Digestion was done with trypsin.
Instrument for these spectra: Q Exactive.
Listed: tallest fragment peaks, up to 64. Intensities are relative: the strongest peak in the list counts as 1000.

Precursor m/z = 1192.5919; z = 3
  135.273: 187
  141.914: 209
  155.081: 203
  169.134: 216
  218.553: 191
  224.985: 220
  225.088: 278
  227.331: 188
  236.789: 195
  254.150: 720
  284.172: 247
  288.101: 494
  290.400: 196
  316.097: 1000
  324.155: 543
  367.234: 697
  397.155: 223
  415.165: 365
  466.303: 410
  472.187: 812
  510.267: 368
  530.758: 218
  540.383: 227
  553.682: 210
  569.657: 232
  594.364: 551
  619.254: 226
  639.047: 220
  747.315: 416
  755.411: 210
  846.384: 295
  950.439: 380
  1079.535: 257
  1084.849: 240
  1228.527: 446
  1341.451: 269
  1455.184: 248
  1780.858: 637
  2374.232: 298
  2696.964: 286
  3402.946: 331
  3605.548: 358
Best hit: (+26.02)-EC(+57.02)VGFGAVQEVPVGLVQPASAILYDYYNPEHK
Probability: 40%
Identified fragments: internal PVG 254.15, y2 284.17, a2 288.10, b2 316.10, internal PVGL 367.23, b3-18 397.16, b3 415.17, internal PVGLV 466.30, b4 472.19, y4 510.27, internal PVGLVQ 594.36, b5 619.25, b7 747.32, b8 846.38, y7 950.44, y9 1228.53, y15 1780.86, y21 2374.23